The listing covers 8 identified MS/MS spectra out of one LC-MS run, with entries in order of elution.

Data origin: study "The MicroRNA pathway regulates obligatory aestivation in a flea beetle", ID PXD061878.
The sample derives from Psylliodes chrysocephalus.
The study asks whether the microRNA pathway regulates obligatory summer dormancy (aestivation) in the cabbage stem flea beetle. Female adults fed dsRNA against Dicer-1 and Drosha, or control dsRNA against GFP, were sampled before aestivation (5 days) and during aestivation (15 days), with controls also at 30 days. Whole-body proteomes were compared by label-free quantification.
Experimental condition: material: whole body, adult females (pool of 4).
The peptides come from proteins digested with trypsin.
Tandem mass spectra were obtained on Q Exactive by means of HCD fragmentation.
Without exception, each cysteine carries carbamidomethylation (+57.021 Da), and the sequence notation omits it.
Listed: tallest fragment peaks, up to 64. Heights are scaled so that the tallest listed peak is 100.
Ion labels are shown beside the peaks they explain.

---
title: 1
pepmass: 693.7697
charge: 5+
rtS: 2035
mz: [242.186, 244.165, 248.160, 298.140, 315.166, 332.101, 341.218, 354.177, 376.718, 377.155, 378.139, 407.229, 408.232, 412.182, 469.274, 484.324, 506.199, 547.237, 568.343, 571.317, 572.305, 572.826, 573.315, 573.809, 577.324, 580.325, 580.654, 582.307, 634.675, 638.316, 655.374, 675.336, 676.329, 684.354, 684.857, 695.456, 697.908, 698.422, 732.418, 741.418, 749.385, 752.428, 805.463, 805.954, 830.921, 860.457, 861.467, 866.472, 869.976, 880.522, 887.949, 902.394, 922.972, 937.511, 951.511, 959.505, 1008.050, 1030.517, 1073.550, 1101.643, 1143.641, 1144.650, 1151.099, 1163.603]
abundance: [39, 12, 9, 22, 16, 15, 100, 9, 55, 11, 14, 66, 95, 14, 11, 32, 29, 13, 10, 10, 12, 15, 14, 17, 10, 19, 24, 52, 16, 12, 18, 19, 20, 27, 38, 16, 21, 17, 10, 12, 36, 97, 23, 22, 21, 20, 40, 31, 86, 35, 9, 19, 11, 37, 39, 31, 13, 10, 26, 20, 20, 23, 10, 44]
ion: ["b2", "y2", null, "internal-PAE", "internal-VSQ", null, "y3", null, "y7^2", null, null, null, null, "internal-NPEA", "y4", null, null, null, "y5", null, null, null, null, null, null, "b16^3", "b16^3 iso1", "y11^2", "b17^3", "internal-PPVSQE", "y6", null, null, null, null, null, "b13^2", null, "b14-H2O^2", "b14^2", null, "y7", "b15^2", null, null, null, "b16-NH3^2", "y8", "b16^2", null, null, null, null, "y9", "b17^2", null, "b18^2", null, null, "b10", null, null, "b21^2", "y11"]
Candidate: LKPAETKPHVPPVSQEYLATNPEANPSVQPPK picked at isotope +1
Conf.: 90%
Alternatives: LKPAETKPHVPPVSQEYLATN[Deamidated]PEANPSVQPPK 10%
The 1 Da shift has two readings: isotope or deamidation.
Modifications: none

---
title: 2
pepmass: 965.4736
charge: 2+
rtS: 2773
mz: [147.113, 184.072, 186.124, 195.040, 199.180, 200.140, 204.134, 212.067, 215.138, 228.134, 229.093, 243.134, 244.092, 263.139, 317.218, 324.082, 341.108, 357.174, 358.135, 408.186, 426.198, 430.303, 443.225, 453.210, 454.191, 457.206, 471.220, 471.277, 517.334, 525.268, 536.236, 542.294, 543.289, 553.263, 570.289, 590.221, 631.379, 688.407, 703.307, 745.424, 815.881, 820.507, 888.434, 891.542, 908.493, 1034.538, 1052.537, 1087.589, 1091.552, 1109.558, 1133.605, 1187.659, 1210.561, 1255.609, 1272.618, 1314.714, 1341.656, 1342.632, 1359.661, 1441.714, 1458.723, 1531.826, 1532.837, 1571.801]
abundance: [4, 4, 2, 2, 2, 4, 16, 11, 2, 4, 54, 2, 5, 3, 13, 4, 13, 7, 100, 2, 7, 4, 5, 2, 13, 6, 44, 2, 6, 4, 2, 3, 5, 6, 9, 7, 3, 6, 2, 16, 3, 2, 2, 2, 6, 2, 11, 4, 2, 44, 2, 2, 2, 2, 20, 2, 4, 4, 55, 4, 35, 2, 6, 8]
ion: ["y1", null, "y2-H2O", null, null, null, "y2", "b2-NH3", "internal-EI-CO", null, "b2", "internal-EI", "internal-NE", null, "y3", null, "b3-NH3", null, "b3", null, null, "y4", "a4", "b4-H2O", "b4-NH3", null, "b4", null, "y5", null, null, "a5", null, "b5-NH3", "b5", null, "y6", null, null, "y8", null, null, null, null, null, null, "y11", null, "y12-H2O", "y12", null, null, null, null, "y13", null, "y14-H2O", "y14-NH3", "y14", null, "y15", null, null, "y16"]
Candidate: NNEIVSYGSGYGGNSLLGK picked at isotope +1
Conf.: 99%
Modifications: none

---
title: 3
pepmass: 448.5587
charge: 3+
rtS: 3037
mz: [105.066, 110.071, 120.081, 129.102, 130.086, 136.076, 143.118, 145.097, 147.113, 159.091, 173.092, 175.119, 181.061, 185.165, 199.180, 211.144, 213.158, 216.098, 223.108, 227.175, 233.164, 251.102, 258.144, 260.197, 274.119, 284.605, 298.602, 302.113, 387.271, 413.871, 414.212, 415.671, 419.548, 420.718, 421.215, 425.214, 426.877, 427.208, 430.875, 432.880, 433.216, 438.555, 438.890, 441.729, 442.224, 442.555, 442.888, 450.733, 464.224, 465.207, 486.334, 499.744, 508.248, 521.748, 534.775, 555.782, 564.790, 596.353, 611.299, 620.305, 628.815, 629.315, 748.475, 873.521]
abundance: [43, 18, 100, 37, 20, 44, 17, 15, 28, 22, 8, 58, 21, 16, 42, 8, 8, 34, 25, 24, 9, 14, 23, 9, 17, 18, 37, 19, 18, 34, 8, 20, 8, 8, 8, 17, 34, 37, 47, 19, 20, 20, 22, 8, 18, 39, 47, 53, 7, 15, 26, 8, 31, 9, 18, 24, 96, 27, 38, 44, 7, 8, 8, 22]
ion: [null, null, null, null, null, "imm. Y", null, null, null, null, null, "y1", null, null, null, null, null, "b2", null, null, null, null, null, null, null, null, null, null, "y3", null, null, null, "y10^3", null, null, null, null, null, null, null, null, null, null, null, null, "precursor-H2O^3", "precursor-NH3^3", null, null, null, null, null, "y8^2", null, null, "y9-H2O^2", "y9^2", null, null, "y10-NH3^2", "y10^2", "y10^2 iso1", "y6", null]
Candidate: SQLDNYVVLVR + a calcium ion in place of two protons (+37.947 Da) (site open)
Conf.: 90%

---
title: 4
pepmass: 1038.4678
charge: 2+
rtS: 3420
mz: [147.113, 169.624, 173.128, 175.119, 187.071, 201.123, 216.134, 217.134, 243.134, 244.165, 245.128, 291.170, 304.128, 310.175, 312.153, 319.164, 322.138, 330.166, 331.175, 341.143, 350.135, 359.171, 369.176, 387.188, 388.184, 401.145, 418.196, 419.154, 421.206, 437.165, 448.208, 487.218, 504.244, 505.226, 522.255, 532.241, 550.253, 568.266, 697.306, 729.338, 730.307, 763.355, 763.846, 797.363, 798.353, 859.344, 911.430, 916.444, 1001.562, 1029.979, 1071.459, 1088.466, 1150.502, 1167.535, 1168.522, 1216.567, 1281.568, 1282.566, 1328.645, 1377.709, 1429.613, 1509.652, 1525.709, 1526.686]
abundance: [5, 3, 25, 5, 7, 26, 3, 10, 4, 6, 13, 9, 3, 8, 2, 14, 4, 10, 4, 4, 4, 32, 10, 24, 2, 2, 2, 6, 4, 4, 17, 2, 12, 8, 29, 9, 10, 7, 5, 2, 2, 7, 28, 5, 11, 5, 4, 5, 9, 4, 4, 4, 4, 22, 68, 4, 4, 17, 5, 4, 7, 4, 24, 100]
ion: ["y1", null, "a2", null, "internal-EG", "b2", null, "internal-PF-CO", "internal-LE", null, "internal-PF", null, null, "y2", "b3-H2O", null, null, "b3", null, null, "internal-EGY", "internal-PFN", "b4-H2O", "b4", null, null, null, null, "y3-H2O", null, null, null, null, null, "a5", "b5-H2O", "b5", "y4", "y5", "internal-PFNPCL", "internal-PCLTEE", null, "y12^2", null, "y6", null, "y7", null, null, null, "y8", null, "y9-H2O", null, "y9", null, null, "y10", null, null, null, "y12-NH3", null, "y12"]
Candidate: SLEGYPFNPCLTEEQ[Deamidated]YK
Conf.: 95%
Modifications: deamidation on Q15

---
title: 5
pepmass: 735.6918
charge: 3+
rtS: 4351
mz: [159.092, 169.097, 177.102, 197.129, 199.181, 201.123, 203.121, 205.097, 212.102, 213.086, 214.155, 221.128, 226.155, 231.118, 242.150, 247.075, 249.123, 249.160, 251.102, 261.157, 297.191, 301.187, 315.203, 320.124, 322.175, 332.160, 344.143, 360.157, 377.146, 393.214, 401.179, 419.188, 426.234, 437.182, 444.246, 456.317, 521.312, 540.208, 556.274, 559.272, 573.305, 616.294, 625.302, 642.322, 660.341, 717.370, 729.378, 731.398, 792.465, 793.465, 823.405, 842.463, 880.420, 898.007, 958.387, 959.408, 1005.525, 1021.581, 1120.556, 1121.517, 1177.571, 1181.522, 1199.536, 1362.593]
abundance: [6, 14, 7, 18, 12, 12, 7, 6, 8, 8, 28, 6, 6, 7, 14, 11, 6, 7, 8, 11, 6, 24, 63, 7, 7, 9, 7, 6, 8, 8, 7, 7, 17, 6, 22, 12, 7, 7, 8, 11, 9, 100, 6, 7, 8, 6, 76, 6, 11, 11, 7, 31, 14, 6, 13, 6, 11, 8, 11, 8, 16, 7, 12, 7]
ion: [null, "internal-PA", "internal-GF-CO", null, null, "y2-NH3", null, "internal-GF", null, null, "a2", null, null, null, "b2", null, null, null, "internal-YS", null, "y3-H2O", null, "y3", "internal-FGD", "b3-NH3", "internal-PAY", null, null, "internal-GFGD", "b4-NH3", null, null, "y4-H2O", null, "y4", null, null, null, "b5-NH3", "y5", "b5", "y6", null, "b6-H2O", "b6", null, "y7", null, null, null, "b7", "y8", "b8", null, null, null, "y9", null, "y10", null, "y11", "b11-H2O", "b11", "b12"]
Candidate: QLPAYSYGFGDYLLGDEPAK picked at isotope +1
Conf.: 99%
Modifications: none

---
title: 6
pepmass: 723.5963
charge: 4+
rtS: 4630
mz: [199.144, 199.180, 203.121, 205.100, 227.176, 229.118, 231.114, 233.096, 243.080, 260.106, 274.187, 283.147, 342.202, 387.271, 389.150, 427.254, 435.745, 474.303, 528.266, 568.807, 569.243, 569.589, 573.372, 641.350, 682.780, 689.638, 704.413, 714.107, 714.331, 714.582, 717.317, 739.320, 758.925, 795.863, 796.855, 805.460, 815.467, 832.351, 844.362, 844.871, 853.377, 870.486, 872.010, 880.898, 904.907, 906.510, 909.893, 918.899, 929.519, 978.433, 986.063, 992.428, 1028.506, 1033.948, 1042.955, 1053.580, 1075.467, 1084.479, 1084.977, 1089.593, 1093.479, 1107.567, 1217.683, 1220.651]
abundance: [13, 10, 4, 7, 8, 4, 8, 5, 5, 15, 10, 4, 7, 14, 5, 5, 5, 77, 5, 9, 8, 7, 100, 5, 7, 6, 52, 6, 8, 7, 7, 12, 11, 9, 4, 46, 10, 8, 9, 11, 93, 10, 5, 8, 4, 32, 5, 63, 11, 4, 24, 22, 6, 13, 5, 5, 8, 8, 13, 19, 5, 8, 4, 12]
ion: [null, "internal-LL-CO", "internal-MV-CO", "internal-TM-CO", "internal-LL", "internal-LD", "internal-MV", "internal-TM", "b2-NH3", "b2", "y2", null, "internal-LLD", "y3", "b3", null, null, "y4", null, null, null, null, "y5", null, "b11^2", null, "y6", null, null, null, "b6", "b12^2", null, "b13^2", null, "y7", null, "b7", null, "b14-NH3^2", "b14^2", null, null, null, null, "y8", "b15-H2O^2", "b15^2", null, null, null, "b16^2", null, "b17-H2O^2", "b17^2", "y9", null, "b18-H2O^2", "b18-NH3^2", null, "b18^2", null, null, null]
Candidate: MQEEAKDHHEELLDMFTTMVSLVR picked at isotope +2
Conf.: 99%
Modifications: none

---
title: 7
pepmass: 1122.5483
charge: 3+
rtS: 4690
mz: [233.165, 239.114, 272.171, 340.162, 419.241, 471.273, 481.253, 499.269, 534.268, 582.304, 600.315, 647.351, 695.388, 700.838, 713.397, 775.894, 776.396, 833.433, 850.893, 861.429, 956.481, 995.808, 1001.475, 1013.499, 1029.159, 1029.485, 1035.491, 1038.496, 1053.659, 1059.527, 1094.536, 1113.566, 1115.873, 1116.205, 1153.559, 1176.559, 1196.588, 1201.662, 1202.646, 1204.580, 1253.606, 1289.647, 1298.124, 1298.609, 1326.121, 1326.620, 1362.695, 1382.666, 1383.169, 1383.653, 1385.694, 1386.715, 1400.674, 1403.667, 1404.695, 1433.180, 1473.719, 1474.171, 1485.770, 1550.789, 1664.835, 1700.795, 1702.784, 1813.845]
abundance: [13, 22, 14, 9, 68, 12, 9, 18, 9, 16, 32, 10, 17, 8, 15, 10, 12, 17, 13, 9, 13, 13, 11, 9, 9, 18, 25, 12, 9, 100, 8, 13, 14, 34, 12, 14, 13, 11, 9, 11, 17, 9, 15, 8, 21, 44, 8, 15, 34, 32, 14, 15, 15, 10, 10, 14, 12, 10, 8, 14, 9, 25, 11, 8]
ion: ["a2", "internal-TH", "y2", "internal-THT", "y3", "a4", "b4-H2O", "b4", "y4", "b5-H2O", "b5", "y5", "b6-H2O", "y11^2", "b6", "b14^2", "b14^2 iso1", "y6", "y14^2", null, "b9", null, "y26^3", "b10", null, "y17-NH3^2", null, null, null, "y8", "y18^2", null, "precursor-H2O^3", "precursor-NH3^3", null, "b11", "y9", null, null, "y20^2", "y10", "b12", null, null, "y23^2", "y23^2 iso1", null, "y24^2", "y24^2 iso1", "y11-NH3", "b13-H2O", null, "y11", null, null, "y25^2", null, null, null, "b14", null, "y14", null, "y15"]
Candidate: FITHTLGGEGYLNFIGNEFGHPEWLDFPR picked at isotope +2
Conf.: 99%
Modifications: none

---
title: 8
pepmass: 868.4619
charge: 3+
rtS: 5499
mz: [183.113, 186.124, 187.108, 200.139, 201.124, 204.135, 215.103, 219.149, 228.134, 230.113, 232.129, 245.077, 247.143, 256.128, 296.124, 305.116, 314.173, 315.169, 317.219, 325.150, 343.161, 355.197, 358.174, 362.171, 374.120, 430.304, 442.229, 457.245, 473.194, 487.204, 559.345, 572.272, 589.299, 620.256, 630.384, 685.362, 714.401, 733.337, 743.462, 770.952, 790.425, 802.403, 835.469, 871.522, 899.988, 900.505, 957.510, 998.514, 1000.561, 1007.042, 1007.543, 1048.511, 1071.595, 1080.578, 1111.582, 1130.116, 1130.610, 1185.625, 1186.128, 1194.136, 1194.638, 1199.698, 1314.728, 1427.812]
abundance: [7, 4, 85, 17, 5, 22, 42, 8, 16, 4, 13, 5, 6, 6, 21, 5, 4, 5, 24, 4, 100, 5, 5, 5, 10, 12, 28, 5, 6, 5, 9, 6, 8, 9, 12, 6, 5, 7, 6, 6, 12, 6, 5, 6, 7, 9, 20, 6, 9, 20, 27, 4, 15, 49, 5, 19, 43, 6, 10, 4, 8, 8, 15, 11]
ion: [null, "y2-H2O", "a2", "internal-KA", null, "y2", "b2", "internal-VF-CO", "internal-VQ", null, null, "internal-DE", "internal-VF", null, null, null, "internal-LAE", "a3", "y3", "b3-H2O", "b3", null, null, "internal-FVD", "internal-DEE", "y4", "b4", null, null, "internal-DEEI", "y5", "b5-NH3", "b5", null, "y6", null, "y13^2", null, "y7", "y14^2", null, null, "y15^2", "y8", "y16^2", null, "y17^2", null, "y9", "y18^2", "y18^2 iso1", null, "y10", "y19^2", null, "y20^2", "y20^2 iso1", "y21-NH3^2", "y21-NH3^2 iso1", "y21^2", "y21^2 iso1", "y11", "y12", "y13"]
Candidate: DVQVFVDEEIIDKAEQLAEILGK picked at isotope +2
Conf.: 99%
Modifications: none